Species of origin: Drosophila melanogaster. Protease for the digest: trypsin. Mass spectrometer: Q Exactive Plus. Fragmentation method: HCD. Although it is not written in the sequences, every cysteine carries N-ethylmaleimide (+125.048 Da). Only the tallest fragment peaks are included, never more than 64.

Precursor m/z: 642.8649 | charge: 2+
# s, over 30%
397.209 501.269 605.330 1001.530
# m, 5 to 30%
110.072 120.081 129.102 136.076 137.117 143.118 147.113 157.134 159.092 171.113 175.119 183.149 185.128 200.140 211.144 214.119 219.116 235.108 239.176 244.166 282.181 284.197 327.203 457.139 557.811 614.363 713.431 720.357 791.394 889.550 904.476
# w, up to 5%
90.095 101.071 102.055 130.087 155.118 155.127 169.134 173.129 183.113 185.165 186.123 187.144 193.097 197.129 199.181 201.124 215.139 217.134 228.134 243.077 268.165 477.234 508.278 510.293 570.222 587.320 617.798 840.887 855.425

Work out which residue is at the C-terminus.
Lysine (K)

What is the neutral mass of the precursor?
The value is 1283.715 Da, the product of (m/z − 1.00728) and 2.

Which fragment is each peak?
147.113 -> y1 +K, 508.278 -> y4 +PYT, 605.330 -> y5 +P, 720.357 -> y6 +D, 791.394 -> y7 +A, 904.476 -> y8 +L, 1001.530 -> y9 +P, 501.269 -> y9²⁺, 557.811 -> y10²⁺ +L, 171.113 -> b2 +GL, 284.197 -> b3 +L, 129.102 -> y1-H2O, 130.087 -> y1-NH3, 587.320 -> y5-H2O, 143.118 -> a2, 157.134 -> LA-CO internal, 183.149 -> LP-CO internal, 185.128 -> LA internal, 211.144 -> LP internal, 282.181 -> PLA internal, 397.209 -> PLAD internal, 136.076 -> Y immonium

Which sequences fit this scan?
{"GLLPLADPPYTK": "secure"}

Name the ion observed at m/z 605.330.
The ion y5 gives the peak at m/z 605.330; it corresponds to the last 5 residues (PPYTK), charge 1+.

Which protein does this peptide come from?
LD47413p (CG6316, Q8SZY9), residues 452 to 463.

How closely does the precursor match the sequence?
Calculated m/z: 642.8635; error: +2.1 ppm.

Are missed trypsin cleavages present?
There are none.